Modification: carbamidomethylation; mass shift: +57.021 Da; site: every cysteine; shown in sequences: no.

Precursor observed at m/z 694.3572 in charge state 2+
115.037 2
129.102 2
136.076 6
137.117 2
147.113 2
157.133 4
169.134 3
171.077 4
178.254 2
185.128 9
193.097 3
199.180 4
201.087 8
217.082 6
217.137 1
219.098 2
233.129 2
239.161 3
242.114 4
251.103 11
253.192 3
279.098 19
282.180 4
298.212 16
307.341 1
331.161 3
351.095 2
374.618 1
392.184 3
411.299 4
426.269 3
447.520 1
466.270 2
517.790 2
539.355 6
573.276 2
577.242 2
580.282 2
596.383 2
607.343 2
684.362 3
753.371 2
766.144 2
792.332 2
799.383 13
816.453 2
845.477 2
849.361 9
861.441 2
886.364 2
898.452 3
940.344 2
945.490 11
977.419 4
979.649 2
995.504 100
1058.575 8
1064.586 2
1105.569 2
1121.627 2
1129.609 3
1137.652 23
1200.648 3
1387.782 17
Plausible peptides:
#1 ALLLQGPSQSSSEA [fairly high, 90%]
Mods: none
Explained intensity: 18%
Cleavages seen: 6 of 13
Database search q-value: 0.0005
From protein: Regulator of G-protein signaling 19 (RGS19, P49795)
Protein positions: 204-217
Protein's organism: Homo sapiens
Observed mass: 1386.700 Da
Residues whose order the peaks leave open: A1-L2, P7-S12, E13-A14
Assigned peaks: 157.133: a2, 185.128: b2, 201.087: y2-H2O, 219.098: y2, 298.212: b3, 411.299: b4, 539.355: b5, 596.383: b6, 792.332: y8, 849.361: y9, 977.419: y10, 1064.586: b11-H2O

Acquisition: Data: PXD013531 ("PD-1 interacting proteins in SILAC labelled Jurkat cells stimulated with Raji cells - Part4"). Biological source: Homo sapiens. Sample details: strain: Jurkat T cells with heavy-labelled Raji B cells; material: PD-1-OST affinity-purified complexes from cell lysate; extract: Strep-Tactin affinity purification. Enzymatic digestion was performed using trypsin. Instrument for these spectra: Orbitrap Fusion Lumos. These are deconvoluted peaks, so an ion of higher charge, the precursor included, can appear at its 1+ m/z.